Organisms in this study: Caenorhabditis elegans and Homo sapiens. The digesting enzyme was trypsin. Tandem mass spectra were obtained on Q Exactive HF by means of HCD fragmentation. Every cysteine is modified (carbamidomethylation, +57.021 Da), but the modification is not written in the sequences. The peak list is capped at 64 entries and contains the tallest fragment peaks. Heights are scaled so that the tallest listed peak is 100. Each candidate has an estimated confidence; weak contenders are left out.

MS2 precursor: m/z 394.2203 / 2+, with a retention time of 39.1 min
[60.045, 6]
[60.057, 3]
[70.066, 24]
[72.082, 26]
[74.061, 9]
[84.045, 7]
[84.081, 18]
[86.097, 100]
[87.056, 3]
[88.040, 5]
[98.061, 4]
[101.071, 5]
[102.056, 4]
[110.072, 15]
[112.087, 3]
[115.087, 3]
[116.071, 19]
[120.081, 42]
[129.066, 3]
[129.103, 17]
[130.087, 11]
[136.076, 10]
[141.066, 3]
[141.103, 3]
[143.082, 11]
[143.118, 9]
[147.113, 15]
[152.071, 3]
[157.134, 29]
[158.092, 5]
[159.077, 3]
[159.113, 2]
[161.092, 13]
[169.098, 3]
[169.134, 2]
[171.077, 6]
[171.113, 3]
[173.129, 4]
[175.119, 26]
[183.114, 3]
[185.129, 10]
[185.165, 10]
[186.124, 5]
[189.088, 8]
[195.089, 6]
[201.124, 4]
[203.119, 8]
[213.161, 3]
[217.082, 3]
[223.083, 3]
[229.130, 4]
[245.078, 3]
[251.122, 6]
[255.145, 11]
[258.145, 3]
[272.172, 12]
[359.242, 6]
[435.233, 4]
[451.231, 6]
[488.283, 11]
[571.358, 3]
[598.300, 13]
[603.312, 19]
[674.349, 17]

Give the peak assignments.
86.097 imm. L/I, 157.134 a2, 175.119 y1, 603.312 y5, 674.349 y6, 488.283 y4, 185.129 b2, 84.045 imm. E-H2O, 359.242 y3, 158.092 y1-NH3, 88.040 imm. D, 102.056 imm. E, 229.130 y2-NH3, 112.087 imm. R-NH3

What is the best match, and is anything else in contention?
LADELAR (prob. 0.95)

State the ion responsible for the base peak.
m/z 86.097 is due to imm. L/I, that is, the immonium ion of leucine or isoleucine.

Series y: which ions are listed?
y1, y3, y4, y5 and y6.